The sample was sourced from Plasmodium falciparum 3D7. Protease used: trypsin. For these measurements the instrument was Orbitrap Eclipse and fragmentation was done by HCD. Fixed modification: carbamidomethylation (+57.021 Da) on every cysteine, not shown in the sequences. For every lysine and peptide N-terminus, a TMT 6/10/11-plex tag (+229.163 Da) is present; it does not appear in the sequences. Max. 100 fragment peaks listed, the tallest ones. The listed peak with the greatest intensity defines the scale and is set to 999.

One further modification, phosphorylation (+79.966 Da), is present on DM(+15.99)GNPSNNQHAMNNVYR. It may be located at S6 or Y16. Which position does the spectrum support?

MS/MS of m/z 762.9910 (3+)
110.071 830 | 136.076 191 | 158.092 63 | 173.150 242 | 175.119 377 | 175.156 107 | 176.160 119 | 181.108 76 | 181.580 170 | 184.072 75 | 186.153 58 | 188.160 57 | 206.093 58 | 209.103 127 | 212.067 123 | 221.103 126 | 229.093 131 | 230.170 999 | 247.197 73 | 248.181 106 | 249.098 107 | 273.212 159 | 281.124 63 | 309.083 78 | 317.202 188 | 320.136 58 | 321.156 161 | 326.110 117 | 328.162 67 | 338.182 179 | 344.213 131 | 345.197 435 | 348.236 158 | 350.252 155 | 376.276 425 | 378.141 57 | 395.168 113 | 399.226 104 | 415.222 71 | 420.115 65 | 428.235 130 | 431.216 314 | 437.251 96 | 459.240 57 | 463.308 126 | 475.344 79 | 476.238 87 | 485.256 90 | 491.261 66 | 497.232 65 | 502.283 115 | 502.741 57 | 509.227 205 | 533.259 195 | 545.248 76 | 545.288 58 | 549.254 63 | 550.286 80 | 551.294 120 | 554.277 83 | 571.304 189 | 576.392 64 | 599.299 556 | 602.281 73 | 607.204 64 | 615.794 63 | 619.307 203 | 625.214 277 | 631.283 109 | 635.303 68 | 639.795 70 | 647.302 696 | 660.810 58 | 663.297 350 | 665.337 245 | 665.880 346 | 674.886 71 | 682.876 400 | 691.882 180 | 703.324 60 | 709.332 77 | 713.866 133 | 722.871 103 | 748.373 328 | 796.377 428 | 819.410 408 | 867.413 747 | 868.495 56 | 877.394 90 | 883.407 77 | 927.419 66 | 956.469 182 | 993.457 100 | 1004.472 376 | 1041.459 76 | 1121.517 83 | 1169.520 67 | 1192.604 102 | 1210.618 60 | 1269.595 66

S6 accounts for y6 at 796.377, y7 at 867.413 and y8 at 1004.472, which Y16 cannot do. The modified residue is S6: DM(+15.99)GNPS(+79.97)NNQHAMNNVYR.

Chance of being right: 0.85
Competing matches: DMGNPS(+79.97)NNQHAM(+15.99)NNVYR (confidence 0.10)
Fragment assignments (top candidate): 230.17 cleaved tag, 110.07 immonium H, 867.41 y7, 599.30 b4-CH4SO, 345.20 b1, 796.38 y6, 175.12 y1, 1004.47 y8, 663.30 b4, 665.34 y5, 136.08 immonium Y, 317.20 a1, 338.18 y2, 321.16 y2-NH3, 428.24 b2-CH4SO, 551.29 y4, 437.25 y3, 485.26 b3-CH4SO, 635.30 a4, 328.16 internal NNV, 158.09 y1-NH3, 549.25 b3, 502.74 y8²⁺